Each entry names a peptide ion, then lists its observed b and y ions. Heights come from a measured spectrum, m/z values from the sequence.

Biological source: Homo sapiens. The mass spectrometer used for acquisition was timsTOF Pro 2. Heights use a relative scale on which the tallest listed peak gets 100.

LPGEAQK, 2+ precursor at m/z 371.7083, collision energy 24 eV
275.171 35 y(2)
346.208 26 y(3)
397.208 10 b(4)
468.245 28 b(5)
475.251 41 y(4)
532.273 78 y(5)
596.304 14 b(6)
629.325 100 y(6)

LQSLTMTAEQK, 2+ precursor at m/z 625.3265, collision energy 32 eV
329.182 79 b(3)
442.266 61 b(4)
475.251 12 y(4)
576.299 62 y(5)
707.339 42 y(6)
808.387 93 y(7)
846.439 11 b(8)
921.471 53 y(8)
975.482 12 b(9)
1008.503 100 y(9)

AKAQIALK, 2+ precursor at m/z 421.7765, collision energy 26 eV
260.197 13 y(2)
271.176 22 b(3)
331.234 13 y(3)
399.235 10 b(4)
444.318 13 y(4)
512.319 23 b(5)
572.377 12 y(5)
583.356 13 b(6)
643.414 100 y(6)
696.440 13 b(7)
771.509 8 y(7)

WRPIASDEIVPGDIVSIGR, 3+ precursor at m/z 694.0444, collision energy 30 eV
343.188 47 b(2)
457.259 52 y(9) 2+
478.235 58 b(8) 2+
506.793 55 y(10) 2+
534.777 61 b(9) 2+
584.311 34 b(10) 2+
644.409 24 y(6)
661.349 23 b(12) 2+
759.436 45 y(7)
816.457 41 y(8)
913.510 100 y(9)
955.463 50 b(8)
1068.547 80 b(9)
1167.616 50 b(10)

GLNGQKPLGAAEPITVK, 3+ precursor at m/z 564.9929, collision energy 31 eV
285.156 70 b(3)
347.229 50 y(3)
443.256 61 y(9) 2+
470.236 60 b(5)
548.324 56 y(11) 2+
557.366 60 y(5)
568.807 76 b(12) 2+
598.331 77 b(6)
612.372 82 y(12) 2+
617.333 58 b(13) 2+
686.408 47 y(6)
695.383 44 b(7)
704.912 66 y(14) 2+
724.399 45 b(15) 2+
757.445 80 y(7)
761.933 100 y(15) 2+
808.468 25 b(8)
818.475 11 y(16) 2+
828.483 24 y(8)
865.489 27 b(9)
885.504 72 y(9)
936.526 27 b(10)
998.588 77 y(10)
1007.563 36 b(11)
1095.641 66 y(11)

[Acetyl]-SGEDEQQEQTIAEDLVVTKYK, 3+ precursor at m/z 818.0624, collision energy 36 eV
316.114 57 b(3)
431.141 66 b(4)
438.271 48 y(3)
483.287 51 y(8) 2+
539.319 33 y(4)
560.183 39 b(5)
583.327 60 y(10) 2+
638.387 39 y(5)
639.869 37 y(11) 2+
688.242 42 b(6)
690.393 60 y(12) 2+
737.456 34 y(6)
754.422 48 y(13) 2+
816.301 69 b(7)
818.943 97 y(14) 2+
850.540 35 y(7)
882.973 93 y(15) 2+
945.343 27 b(8)
947.002 100 y(16) 2+
965.567 14 y(8)
1011.523 94 y(17) 2+
1069.037 90 y(18) 2+
1094.609 25 y(9)
1133.558 42 y(19) 2+
1162.069 42 y(20) 2+
1165.646 61 y(10)
1174.449 16 b(10)
1379.778 36 y(12)
1507.837 7 y(13)

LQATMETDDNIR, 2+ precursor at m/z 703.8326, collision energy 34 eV
242.150 44 b(2)
414.235 51 b(4)
517.273 30 y(4)
545.275 51 b(5)
632.300 47 y(5)
674.318 73 b(6)
733.348 73 y(6)
862.390 70 y(7)
993.431 42 y(8)
1094.478 38 y(9)
1165.515 100 y(10)

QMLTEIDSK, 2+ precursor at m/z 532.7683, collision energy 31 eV
234.145 17 y(2)
260.106 15 b(2)
349.172 26 y(3)
373.190 19 b(3)
462.256 26 y(4)
474.238 21 b(4)
591.298 27 y(5)
692.346 100 y(6)
805.430 68 y(7)
936.471 21 y(8)

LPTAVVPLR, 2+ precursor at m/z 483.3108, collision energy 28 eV
312.192 28 b(3)
385.256 32 y(3)
484.324 28 y(4)
583.393 30 y(5)
654.430 53 y(6)
678.419 8 b(7)
755.477 100 y(7)
791.503 11 b(8)
852.530 21 y(8)

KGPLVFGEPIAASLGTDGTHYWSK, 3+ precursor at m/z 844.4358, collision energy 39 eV
234.145 58 y(2)
420.224 15 y(3)
495.329 19 b(5)
519.803 47 b(10) 2+
555.321 59 b(11) 2+
576.259 48 y(10) 2+
583.287 24 y(4)
590.840 16 b(12) 2+
632.801 39 y(11) 2+
634.356 20 b(13) 2+
642.397 37 b(6)
690.898 41 b(14) 2+
719.409 61 b(15) 2+
747.355 20 y(14) 2+
769.932 23 b(16) 2+
828.461 100 b(8)
975.010 53 b(20) 2+
993.442 41 y(8)
1038.598 26 b(10)
1056.542 23 b(21) 2+
1094.490 27 y(9)
1109.635 7 b(11)
1149.581 53 b(22) 2+
1151.512 33 y(10)
1193.097 33 b(23) 2+
1267.704 25 b(13)
1351.628 34 y(12)

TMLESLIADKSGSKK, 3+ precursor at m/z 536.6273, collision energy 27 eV
233.095 13 b(2)
346.180 10 b(3)
419.261 16 y(4)
467.272 14 y(9) 2+
506.293 16 y(5)
523.814 12 y(10) 2+
567.330 44 y(11) 2+
631.851 21 y(12) 2+
634.388 10 y(6)
667.337 16 b(13) 2+
675.338 9 b(6)
688.393 100 y(13) 2+
749.415 23 y(7)
753.913 19 y(14) 2+
788.422 9 b(7)
820.452 11 y(8)
933.536 3 y(9)
1046.620 2 y(10)
1133.652 12 y(11)
1262.695 14 y(12)

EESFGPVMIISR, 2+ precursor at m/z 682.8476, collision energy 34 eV
259.092 17 b(2)
262.151 22 y(2)
346.124 32 b(3)
375.235 35 y(3)
488.319 20 y(4)
493.193 17 b(4)
550.214 3 b(5)
619.360 100 y(5)
647.267 12 b(6)
718.428 19 y(6)
746.336 17 b(7)
815.481 64 y(7)
872.502 99 y(8)
877.376 9 b(8)
990.460 14 b(9)
1019.571 54 y(9)
1103.544 13 b(10)
1106.603 67 y(10)

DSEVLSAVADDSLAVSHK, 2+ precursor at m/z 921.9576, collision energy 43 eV
332.109 94 b(3)
431.177 100 b(4)
544.261 36 b(5)
631.293 14 b(6)
702.330 44 b(7)
801.399 59 b(8)
971.479 61 y(9)
987.463 27 b(10)
1042.516 14 y(10)
1141.585 69 y(11)
1212.622 25 y(12)
1299.654 65 y(13)
1412.738 18 y(14)